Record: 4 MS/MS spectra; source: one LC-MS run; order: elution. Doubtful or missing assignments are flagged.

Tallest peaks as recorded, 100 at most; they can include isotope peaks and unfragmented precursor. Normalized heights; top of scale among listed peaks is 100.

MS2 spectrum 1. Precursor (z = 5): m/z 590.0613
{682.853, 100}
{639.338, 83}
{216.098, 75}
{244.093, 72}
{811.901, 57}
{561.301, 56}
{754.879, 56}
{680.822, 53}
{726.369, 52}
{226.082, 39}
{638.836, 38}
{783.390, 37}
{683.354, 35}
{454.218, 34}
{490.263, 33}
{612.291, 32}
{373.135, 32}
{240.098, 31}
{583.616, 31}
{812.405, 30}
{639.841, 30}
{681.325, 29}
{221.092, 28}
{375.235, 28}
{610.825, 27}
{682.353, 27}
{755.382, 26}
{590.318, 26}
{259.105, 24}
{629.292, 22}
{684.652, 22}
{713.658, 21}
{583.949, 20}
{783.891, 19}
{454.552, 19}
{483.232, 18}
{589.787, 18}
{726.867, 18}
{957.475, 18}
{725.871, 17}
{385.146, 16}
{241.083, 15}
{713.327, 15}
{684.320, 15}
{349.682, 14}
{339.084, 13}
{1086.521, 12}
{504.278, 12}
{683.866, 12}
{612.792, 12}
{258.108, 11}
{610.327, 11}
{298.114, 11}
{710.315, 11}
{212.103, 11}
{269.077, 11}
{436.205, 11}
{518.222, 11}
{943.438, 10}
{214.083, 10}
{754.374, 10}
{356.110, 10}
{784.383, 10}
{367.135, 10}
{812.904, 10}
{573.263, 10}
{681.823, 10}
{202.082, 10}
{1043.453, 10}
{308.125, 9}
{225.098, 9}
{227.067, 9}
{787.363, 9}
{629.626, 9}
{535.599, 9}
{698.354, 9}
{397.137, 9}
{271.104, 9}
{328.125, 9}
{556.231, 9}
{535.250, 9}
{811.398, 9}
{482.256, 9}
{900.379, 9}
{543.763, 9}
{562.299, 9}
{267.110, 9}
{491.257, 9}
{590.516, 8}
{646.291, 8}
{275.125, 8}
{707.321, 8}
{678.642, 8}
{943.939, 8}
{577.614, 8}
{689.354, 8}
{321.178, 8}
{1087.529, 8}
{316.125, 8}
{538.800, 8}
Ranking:
* NEEQ(deam)SGDGSRHSGSRHHEASTHADISR as its M+1 isotope (prob. 50%)
* NEEQSGDGSRHSGSRHHEASTHADISR as its M+2 isotope (prob. 35%)
Observed mass: 2945.270 Da (M+1 peak)
Assigned peaks, taking the likeliest candidate:
216.10,a2
244.09,b2
561.30,y5
680.82,y12++
226.08,b2-H2O
454.22,y12+++
490.26,y4
612.29,y11++
373.14,b3
681.33,y12++ iso1
375.24,y3
454.55,y12+++ iso1
957.48,y9
349.68,y6++
1086.52,y10
612.79,y11++ iso1
356.11,b3-NH3
681.82,y12++ iso2
227.07,b2-NH3
698.35,y6
535.25,y10-NH3++
543.76,y10++
562.30,y5 iso1
1087.53,y10 iso1

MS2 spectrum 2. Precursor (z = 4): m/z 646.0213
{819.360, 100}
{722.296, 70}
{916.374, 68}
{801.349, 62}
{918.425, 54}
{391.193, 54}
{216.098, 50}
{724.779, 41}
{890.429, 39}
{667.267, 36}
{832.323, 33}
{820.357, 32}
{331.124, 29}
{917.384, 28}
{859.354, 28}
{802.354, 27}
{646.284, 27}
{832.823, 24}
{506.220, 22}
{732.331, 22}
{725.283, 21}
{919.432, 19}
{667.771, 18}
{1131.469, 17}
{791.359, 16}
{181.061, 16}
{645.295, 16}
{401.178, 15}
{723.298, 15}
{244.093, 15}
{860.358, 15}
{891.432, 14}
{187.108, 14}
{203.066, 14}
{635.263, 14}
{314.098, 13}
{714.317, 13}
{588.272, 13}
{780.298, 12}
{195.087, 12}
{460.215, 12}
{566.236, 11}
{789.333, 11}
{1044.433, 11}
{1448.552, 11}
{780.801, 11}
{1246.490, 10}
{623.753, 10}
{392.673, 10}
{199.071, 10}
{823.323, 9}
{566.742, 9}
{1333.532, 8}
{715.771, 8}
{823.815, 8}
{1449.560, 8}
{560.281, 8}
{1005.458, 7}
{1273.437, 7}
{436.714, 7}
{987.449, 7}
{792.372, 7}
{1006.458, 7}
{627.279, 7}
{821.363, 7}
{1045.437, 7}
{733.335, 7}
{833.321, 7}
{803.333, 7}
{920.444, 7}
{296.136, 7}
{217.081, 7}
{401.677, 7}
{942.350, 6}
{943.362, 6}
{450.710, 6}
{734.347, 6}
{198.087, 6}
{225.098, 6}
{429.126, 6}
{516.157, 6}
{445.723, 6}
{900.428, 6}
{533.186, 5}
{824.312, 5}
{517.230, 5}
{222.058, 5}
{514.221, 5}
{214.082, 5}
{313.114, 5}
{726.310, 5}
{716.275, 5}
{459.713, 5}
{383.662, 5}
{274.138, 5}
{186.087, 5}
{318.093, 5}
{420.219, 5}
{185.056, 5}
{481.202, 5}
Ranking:
* TSRN(deam)QGSSVSQDSDSQGHSEDSER (prob. 95%)
Modified residues: deamidation on N4
Error: +0.2 ppm
Observed mass: 2580.056 Da
Assigned peaks:
819.36,b8
722.30,y6
916.37,y8
801.35,b8-H2O
918.43,b9
391.19,y3
216.10,int(SQ)
724.78,y13++
890.43,a9
667.27,y12++
832.32,y15++
820.36,b8 iso1
331.12,int(SQD)
917.38,y8 iso1
859.35,y7
802.35,b8-H2O iso1
832.82,y15++ iso1
506.22,y4
732.33,b7
725.28,y13++ iso1
919.43,b9 iso1
667.77,y12++ iso1
1131.47,y10
791.36,a8
401.18,b8-H2O++
723.30,y6 iso1
244.09,int(N(deam)Q)
860.36,y7 iso1
891.43,a9 iso1
187.11,int(SV)
203.07,int(DS)
635.26,y5
714.32,b7-H2O
588.27,b5
780.30,y14-NH3++
195.09,int(GH)
460.22,b4
566.24,y10++
1044.43,y9
1448.55,y13
780.80,y14-NH3++ iso1
1246.49,y11
623.75,y11++
199.07,int(SE-H2O)
823.32,y15-H2O++
566.74,y10++ iso1
1333.53,y12
715.77,y13-H2O++
1449.56,y13 iso1
560.28,a5
1005.46,b10
987.45,b10-H2O
1006.46,b10 iso1
627.28,b6-H2O
821.36,b8 iso2
1045.44,y9 iso1
733.34,b7 iso1
833.32,y15++ iso2
217.08,int(SE)
401.68,b8-H2O++ iso1
450.71,b9-H2O++
198.09,int(SQ-H2O)
225.10,int(HS)
313.11,int(SQD-H2O)
716.28,y13-H2O++ iso1
459.71,b9++
274.14,int(SSV)
186.09,int(QG)
318.09,int(DSD)
185.06,int(DS-H2O)

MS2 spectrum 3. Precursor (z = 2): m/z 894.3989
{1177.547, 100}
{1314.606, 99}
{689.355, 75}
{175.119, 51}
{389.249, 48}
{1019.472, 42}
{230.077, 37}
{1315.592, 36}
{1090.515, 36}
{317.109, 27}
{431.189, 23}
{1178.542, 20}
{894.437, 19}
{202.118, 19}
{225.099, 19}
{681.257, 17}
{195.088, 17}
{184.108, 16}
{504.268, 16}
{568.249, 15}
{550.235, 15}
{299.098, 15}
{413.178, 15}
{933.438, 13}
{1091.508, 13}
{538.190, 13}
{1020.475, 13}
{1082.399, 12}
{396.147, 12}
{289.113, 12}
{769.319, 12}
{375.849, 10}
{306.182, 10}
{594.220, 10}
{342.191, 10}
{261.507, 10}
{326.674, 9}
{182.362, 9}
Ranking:
* DN(deam)SRHSASQDGQDTIR (prob. 90%)
Modified residues: deamidation on N2
Error: +0.1 ppm
Observed mass: 1786.783 Da
Assigned peaks:
1177.55,y11
1314.61,y12
689.36,y6
175.12,y1
389.25,y3
1019.47,y9
1090.52,y10
1178.54,y11 iso1
225.10,int(HS)
681.26,b6-NH3
1020.48,y9 iso1
1082.40,b10-NH3
769.32,b7
594.22,b5-NH3

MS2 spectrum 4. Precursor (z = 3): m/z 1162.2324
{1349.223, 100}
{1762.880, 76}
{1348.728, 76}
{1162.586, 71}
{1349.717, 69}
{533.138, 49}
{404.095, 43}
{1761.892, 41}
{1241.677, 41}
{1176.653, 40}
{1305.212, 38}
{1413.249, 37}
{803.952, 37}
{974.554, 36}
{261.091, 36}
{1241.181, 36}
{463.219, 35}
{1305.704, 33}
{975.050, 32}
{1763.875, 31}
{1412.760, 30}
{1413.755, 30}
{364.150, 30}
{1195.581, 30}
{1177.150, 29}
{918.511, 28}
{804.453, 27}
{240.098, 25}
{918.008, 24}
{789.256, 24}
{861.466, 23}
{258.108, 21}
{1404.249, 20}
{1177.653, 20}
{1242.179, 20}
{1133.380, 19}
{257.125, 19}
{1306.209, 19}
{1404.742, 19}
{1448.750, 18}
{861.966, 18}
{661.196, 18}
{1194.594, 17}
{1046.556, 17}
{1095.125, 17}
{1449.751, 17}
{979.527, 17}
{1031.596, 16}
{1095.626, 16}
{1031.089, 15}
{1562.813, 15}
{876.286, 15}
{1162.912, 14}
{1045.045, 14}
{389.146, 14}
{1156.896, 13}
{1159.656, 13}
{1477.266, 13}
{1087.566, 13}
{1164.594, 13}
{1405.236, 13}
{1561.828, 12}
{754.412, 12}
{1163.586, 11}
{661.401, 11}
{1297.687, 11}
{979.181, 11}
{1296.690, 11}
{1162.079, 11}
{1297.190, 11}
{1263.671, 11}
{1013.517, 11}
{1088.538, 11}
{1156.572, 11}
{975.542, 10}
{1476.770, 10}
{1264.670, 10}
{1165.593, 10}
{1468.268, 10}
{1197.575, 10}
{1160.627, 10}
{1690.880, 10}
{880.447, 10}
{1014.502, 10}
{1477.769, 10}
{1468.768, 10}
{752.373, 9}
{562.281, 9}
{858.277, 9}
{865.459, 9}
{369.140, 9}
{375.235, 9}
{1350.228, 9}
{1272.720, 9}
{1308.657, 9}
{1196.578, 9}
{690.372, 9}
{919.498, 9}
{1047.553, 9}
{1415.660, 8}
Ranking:
* C(pyrocam)EMEQQSQEYQILLDVKTRLEQEIATYR (prob. 70%)
Observed mass: 3483.675 Da
Assigned peaks:
1349.22,y22++ iso1
1348.73,y22++
1349.72,y22++ iso2
533.14,b4
404.10,b3
1241.68,y20++ iso1
1176.65,y19++
1305.21,y21++
1413.25,y23++ iso1
803.95,y13++
974.55,y16++
261.09,int(EM)
1241.18,y20++
1305.70,y21++ iso1
975.05,y16++ iso1
1412.76,y23++
1413.76,y23++ iso2
1177.15,y19++ iso1
918.51,y15++ iso1
804.45,y13++ iso1
240.10,int(EQ-H2O)
918.01,y15++
789.26,b6
861.47,y14++
258.11,int(EQ)
1404.25,y23-NH3++
1177.65,y19++ iso2
1242.18,y20++ iso2
1133.38,b9
257.13,int(QQ)
1306.21,y21++ iso2
1404.74,y23-NH3++ iso1
861.97,y14++ iso1
661.20,b5
1095.13,y18++
1031.60,y17++ iso1
1095.63,y18++ iso1
1031.09,y17++
876.29,b7
1477.27,y24++ iso1
1405.24,y23-NH3++ iso2
754.41,y12++
1297.69,y21-NH3++ iso2
1296.69,y21-NH3++
1297.19,y21-NH3++ iso1
1156.57,prec-NH3+++
1476.77,y24++
1468.27,y24-NH3++
880.45,y7
1477.77,y24++ iso2
1468.77,y24-NH3++ iso1
858.28,b7-H2O
1350.23,y22++ iso3
690.37,y11++

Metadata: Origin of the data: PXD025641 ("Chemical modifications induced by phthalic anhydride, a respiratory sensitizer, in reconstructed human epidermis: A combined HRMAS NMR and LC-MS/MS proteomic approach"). The origin of the sample is Homo sapiens. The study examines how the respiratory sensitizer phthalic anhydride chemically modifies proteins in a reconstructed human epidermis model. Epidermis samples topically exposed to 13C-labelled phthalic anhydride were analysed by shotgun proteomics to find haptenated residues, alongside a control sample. Enzyme: trypsin. The instrument was Q Exactive HF.